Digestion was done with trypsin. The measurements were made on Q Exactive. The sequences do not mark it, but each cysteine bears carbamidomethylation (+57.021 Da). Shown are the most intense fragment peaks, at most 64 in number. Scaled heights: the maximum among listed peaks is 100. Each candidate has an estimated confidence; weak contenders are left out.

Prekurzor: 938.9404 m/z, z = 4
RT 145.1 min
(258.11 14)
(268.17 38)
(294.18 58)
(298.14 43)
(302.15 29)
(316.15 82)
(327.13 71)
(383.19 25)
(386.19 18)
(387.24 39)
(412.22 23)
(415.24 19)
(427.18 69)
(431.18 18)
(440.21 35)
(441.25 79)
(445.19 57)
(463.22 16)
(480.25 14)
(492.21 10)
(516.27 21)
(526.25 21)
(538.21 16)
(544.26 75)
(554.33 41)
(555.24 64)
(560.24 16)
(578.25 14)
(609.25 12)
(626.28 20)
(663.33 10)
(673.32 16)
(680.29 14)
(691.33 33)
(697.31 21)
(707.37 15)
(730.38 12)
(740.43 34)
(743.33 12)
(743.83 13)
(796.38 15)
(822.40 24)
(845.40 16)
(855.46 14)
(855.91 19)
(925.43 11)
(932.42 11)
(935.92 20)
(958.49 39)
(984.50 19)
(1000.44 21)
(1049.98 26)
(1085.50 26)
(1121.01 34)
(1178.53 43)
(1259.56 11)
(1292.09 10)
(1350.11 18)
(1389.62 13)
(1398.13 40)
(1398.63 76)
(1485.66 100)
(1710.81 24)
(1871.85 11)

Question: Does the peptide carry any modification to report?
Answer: The answer is no.

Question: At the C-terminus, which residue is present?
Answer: K, that is, lysine.

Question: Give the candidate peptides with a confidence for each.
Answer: DISEVFPGIPDNLDAAVECPKPECDEDSVIFFK, 0.99

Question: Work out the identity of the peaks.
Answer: y12 at 1485.66, b3 at 316.15, y3 at 441.25, y24++ iso1 at 1398.63, b5 at 544.26, int(PDN) at 327.13, b4-H2O at 427.18, int(PDNLD) at 555.24, y2 at 294.18, b4 at 445.19, b3-H2O at 298.14, y20++ at 1178.53, y4 at 554.33, y24++ at 1398.13, b9 at 958.49, int(PGI) at 268.17, int(IPDN) at 440.21, y19++ at 1121.01, y6 at 740.43, b6 at 691.33, int(FPG) at 302.15, y17++ at 1049.98, y18++ at 1085.50, int(GIPD) at 383.19, y14 at 1710.81, b5-H2O at 526.25, y16++ at 1000.44, a5 at 516.27, int(PDNLDA) at 626.28, y15++ at 935.92, int(FPGI) at 415.24, y14++ at 855.91, y8 at 984.50, int(CPK) at 386.19, int(EDSV) at 431.18, b6-H2O at 673.32, int(SEVF) at 463.22, b8 at 845.40, int(DAA) at 258.11, int(PGIPD) at 480.25, y7 at 855.46, y12++ iso1 at 743.83, y24-NH3++ at 1389.62, y12++ at 743.33, y24+++ at 932.42, y10 at 1259.56, a6 at 663.33, y22++ at 1292.09